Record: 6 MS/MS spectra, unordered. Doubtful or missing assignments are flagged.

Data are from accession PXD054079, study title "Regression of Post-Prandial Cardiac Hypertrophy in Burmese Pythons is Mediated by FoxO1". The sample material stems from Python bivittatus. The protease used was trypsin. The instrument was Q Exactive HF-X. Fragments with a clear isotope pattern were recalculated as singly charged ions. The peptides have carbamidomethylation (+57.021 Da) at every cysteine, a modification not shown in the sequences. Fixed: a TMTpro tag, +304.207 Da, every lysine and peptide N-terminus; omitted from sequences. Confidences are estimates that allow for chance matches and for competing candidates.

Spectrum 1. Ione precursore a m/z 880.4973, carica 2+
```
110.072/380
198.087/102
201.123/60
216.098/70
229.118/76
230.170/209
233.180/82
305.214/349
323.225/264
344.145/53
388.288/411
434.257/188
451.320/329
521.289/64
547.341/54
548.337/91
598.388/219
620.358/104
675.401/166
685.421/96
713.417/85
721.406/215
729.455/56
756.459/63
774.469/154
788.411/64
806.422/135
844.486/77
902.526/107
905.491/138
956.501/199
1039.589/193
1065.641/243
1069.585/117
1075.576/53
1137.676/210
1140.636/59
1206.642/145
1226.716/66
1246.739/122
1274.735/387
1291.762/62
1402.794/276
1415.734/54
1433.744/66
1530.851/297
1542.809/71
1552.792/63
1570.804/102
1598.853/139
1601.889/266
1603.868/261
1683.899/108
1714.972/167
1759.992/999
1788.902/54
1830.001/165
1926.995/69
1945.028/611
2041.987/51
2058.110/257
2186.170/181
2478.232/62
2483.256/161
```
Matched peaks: y1 (451.320); y2 (598.388); y3 (685.421); y4 (756.459); y6 (1039.589); y7 (1140.636); b1 (434.257); b2 (521.289); b3 (620.358); b4 (721.406); b7 (1075.576); precursor (1759.992); tag ion (305.214)
Peptide matches:
1. ESVTPWASFK: very likely, 90%
Calculated mass: 1758.9802 Da
Precursor error: -0.1 ppm
Share of listed intensity explained: 27%
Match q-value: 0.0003
Protein's organism: Python bivittatus

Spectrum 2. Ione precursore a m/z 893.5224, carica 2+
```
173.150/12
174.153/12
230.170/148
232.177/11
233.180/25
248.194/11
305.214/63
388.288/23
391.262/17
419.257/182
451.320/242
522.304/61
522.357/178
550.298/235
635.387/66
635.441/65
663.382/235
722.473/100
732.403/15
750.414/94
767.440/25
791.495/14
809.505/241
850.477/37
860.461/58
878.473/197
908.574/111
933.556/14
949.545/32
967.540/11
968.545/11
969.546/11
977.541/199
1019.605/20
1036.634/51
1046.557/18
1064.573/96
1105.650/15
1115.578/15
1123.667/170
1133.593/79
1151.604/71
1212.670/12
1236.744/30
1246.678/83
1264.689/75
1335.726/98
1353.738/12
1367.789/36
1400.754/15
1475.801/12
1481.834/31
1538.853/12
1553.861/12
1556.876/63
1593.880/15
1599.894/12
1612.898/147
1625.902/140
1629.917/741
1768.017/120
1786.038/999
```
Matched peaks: y1 (451.320); y2 (522.357); y3 (635.441); y4 (722.473); y5 (809.505); y6 (908.574); y7 (1036.634); y8 (1123.667); y9 (1236.744); y10 (1367.789); b1 (419.257); b2 (550.298); b3 (663.382); b4 (750.414); b5 (878.473); b6 (977.541); b7 (1064.573); b8 (1151.604); b9 (1264.689); b10 (1335.726); y5-18 (791.495); y7-17 (1019.605); y8-18 (1105.650); b4-18 (732.403); b5-18 (860.461); b7-18 (1046.557); b8-18 (1133.593); b9-18 (1246.678); a1 (391.262); a2 (522.304); a3 (635.387); a5 (850.477); a6 (949.545); precursor (1786.038); tag ion (305.214)
Peptide matches:
1. NMISQVSSLAK: near certain, 99%
Calculated mass: 1785.0316 Da
Precursor error: -0.7 ppm
Share of listed intensity explained: 72%
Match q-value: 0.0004
Protein's organism: Python bivittatus

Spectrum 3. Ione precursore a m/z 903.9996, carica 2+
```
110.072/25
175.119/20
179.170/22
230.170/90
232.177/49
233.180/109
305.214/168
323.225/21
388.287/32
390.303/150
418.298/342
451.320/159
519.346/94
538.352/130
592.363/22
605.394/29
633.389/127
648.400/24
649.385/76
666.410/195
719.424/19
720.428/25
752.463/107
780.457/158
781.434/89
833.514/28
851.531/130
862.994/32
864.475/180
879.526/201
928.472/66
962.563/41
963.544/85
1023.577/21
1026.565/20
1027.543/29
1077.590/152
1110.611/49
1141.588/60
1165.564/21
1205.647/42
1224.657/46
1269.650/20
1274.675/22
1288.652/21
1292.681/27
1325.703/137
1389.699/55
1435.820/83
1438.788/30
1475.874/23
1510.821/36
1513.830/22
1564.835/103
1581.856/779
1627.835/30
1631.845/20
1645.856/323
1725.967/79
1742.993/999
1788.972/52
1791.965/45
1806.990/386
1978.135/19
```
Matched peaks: y1 (451.320); y2 (538.352); y3 (666.410); y4 (781.434); y5 (928.472); y6 (1027.543); y8 (1288.652); y9 (1389.699); b1 (418.298); b2 (519.346); b3 (633.389); b4 (780.457); b5 (879.526); b6 (1026.565); b7 (1141.588); b8 (1269.650); y3-18 (648.400); y3-17 (649.385); y5-64 (864.475); y6-64 (963.544); y7-64 (1110.611); y8-64 (1224.657); y9-64 (1325.703); b6-64 (962.563); b7-64 (1077.590); b8-64 (1205.647); b9-64 (1292.681); a1 (390.303); a3 (605.394); a4 (752.463); a5 (851.531); precursor (1806.990); tag ion (305.214)
Peptide matches:
1. ITNFVM[Oxidation]DQSK: near certain, 99%
Calculated mass: 1805.9843 Da
Precursor error: +0.2 ppm
Share of listed intensity explained: 53%
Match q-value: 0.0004
Protein's organism: Python bivittatus

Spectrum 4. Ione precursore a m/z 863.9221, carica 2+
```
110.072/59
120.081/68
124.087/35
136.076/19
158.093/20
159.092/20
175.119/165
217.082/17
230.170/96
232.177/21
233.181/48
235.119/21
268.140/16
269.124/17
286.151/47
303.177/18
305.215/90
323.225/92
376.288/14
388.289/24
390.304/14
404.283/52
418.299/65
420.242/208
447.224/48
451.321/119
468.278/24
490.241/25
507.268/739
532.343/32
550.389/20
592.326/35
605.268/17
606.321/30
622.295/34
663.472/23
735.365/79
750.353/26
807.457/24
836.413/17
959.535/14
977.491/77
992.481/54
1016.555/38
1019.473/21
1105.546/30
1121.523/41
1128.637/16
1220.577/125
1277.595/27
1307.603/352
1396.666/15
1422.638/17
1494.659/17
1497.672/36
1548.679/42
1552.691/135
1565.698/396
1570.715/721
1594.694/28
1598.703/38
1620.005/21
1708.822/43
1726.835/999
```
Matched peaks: y1 (175.119); y2 (303.177); y4 (507.268); y5 (622.295); y6 (750.353); y8 (992.481); y9 (1121.523); y10 (1307.603); b1 (420.242); b2 (606.321); b3 (735.365); b5 (977.491); b6 (1105.546); b7 (1220.577); b8 (1277.595); y1-17 (158.093); y2-17 (286.151); y4-17 (490.241); y5-17 (605.268); precursor (1726.835); Imm-F (120.081); Imm-W (159.092); tag ion (305.215)
Peptide matches:
1. DWEELQDGFQR: near certain, 99%
Calculated mass: 1725.8283 Da
Precursor error: +0.8 ppm
Share of listed intensity explained: 56%
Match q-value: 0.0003
Protein's organism: Python bivittatus

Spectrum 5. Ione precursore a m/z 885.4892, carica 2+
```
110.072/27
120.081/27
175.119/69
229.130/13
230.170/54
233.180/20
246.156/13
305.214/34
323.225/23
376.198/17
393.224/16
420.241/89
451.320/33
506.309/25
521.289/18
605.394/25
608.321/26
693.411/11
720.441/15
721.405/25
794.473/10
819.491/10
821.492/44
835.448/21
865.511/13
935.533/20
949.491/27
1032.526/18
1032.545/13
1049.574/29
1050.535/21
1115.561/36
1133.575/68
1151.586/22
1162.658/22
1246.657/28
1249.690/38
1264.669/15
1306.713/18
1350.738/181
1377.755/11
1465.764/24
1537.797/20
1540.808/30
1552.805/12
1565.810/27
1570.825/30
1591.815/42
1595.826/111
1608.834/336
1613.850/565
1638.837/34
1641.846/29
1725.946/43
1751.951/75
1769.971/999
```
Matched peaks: y1 (175.119); y2 (246.156); y3 (393.224); y4 (506.309); y6 (720.441); y7 (821.492); y8 (935.533); y9 (1049.574); y10 (1162.658); y11 (1249.690); y12 (1350.738); b1 (420.241); b2 (521.289); b3 (608.321); b4 (721.405); b5 (835.448); b6 (949.491); b7 (1050.535); b8 (1151.586); b9 (1264.669); b10 (1377.755); y2-17 (229.130); y3-17 (376.198); y9-17 (1032.545); b7-18 (1032.526); b8-18 (1133.575); b9-18 (1246.657); a4 (693.411); precursor (1769.971); Imm-F (120.081); tag ion (305.214)
Peptide matches:
1. DTSLNNTTILFAR: near certain, 99%
Calculated mass: 1768.9644 Da
Precursor error: -0.3 ppm
Share of listed intensity explained: 55%
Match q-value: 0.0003
Protein's organism: Python bivittatus

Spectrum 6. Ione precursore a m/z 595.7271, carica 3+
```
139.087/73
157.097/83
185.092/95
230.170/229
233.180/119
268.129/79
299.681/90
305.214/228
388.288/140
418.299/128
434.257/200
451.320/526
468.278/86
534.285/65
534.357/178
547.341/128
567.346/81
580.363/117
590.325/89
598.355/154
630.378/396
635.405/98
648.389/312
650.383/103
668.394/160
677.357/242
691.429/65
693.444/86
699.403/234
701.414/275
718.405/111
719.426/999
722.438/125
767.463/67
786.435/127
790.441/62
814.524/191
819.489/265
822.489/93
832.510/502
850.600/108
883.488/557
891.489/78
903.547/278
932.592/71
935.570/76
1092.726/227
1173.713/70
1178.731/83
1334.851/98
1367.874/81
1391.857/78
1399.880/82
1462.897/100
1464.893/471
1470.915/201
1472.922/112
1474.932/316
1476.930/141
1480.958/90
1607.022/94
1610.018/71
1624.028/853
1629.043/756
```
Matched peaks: y1 (451.320); y2 (580.363); y3 (693.444); y4 (822.489); y5 (935.570); y6 (1367.874); b1 (418.299); b2 (850.600); b4 (1092.726); b6 (1334.851); tag ion (305.214)
Peptide matches:
1. LKLEIEK: likely, 75%
2. LKIEIEK: long shot, 10%
3. LKLELEK: long shot, 10%